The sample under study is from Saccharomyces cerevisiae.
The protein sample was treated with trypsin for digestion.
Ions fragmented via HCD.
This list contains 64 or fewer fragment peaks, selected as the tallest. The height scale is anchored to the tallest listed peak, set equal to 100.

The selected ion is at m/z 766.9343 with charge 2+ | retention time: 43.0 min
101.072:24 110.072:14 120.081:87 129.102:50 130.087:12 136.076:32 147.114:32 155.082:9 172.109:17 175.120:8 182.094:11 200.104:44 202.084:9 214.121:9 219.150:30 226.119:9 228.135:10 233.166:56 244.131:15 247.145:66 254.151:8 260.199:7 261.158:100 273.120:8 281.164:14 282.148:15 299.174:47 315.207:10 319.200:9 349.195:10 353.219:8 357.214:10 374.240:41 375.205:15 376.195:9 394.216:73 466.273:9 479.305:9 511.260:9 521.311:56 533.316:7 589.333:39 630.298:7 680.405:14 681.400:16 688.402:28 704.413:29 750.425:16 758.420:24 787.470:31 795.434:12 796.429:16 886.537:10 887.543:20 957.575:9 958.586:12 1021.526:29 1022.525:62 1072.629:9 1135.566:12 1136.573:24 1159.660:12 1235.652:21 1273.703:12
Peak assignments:
147.11	y1+ +K
260.20	y2+ +I
374.24	y3+ +N
589.33	y6+ +GTG
688.40	y7+ +V
787.47	y8+ +V
886.54	y9+ +V
957.58	y10+ +A
261.16	b2+ +FL
375.21	b3+ +N
129.10	y1-H2O+
130.09	y1-NH3+
357.21	y3-NH3+
630.30	b6-NH3+
233.17	a2+
758.42	prec-NH3++
273.12	internal SNA
120.08	imm. F
Assignment: FLNSNAVVVGTGNIK (confidence 90%)
Chemical formula: C68H113N19O21 | Monoisotopic mass: 1531.8358 Da | Precursor mass error: +11.9 ppm | Bond coverage: 10 of 14 | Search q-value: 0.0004 | Source protein: Cytochrome b-c1 complex subunit 1, mitochondrial (COR1, P07256) | Position in protein: 201-215 | Species: Saccharomyces cerevisiae | Observed mass: 1531.854 Da